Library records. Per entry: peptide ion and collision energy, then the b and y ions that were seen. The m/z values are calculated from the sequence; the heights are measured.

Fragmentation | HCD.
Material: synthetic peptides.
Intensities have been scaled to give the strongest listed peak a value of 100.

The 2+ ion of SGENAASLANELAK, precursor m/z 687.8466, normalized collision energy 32
145.061 21.7 b2
147.113 73.1 y1
218.150 45.8 y2
274.103 35.7 b3
331.234 21.8 y3
459.183 62.2 b5
530.221 12.2 b6
574.320 34.5 y5
645.357 65.2 y6
758.441 31.2 y7
845.473 100.0 y8
916.510 98.9 y9
987.547 36.4 y10
1101.590 29.9 y11

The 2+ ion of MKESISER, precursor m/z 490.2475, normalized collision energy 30
175.119 31.4 y1
260.143 11.5 b2
389.185 14.4 b3
391.194 9.1 y3
424.727 26.5 y7(2+)
504.278 7.4 y4
591.310 40.8 y5
720.352 100.0 y6

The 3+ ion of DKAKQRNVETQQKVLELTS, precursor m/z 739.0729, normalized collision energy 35
106.050 57.5 y1
207.098 100.0 y2
244.129 33.2 b2
315.166 27.8 b3
320.182 5.5 y3
364.214 4.1 b6(2+)
421.236 8.1 b7(2+)
443.261 5.9 b4
470.770 16.3 b8(2+)
535.291 26.8 b9(2+)
571.320 5.2 b5
585.815 19.2 b10(2+)
649.844 42.0 b11(2+)
661.377 25.5 y6
713.873 88.9 b12(2+)
727.421 11.1 b6
777.921 33.4 b13(2+)
827.455 41.0 b14(2+)
841.464 5.5 b7
883.997 22.7 b15(2+)
940.532 16.6 b8
948.518 22.1 b16(2+)
986.545 3.2 y17(2+)
1005.061 11.6 b17(2+)
1069.575 12.5 b9
1170.623 4.0 b10
1298.681 5.7 b11

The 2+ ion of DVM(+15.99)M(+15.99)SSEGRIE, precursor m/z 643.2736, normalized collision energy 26
148.060 4.5 y1
215.103 10.8 b2
261.145 8.1 y2
362.138 29.9 b3
417.246 3.3 y3
462.708 7.0 y8(2+)
474.267 18.4 y4
509.173 8.7 b4
513.205 13.5 b9(2+)
536.226 100.0 y9(2+)
569.747 7.1 b10(2+)
585.760 5.7 y10(2+)
596.205 5.2 b5
603.310 10.7 y5
683.237 0.7 b6
690.342 22.9 y6
777.374 33.0 y7
812.280 1.3 b7
924.409 28.6 y8
1025.403 4.9 b9
1071.445 9.3 y9
1138.487 1.2 b10